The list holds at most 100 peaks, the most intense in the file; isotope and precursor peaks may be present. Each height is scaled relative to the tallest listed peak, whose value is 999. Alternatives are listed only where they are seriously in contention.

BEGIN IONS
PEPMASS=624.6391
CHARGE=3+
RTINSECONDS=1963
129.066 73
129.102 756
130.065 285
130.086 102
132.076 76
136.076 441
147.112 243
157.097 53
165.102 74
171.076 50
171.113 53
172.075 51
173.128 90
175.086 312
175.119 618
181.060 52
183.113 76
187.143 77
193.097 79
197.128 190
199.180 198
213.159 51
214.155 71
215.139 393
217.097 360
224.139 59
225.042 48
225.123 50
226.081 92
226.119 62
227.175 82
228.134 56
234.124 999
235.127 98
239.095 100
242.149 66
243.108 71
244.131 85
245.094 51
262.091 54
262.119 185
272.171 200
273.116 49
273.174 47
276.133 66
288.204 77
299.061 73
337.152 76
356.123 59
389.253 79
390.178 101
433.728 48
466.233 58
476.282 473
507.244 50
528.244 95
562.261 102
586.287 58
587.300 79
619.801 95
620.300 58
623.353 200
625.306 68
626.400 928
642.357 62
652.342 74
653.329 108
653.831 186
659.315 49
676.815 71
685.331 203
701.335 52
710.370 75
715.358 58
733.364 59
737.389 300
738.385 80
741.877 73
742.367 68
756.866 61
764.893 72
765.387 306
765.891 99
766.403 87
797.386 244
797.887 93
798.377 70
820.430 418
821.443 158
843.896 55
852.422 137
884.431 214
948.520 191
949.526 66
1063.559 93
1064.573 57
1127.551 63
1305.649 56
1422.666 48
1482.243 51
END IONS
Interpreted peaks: y1 (175.119), y2 (288.204), y3 (389.253), y4 (476.282), y6 (737.389), y7 (884.431), y9 (1127.551), y11^2 (685.331), y12^2 (741.877), b2 (262.119), b3 (390.178), y7-CH4SO (820.430), y8-CH4SO (948.520), y9-CH4SO (1063.559), y10-NH3^2 (619.801), y11-CH4SO (1305.649), y11-CH4SO^2 (653.329), y11-NH3^2 (676.815), y12-NH3^2 (733.364), y13-NH3^2 (797.386), b2-NH3 (245.094), a2 (234.124), a2 iso1 (235.127), y10-NH3^2 iso1 (620.300), y13-NH3^2 iso1 (797.887), y8-CH4SO iso1 (949.526)
Assignment: NFQLNQDKM(+15.99)NFSTLR
How sure: 99%
PTMs: oxidation on M9; Formula: C80H126N24O26S; Intensity explained: 36%; Bond coverage: 10 of 14; Precursor neutral mass: 1870.895 Da; Residues the ladder does not order: N1-F2, N5-Q6, D7-K8, N10-F11

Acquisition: Source organism: Homo sapiens. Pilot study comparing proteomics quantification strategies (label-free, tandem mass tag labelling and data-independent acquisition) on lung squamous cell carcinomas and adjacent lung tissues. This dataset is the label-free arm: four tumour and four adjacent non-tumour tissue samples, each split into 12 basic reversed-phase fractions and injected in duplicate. The sample: material: lung tissue; clinical group: lung squamous cell carcinoma tumor; method: label-free LC-MS/MS, Q Exactive, basic reversed-phase fractionation; fraction: bRPLC fraction 03. The protein sample was treated with trypsin for digestion. The spectra were recorded with HCD fragmentation.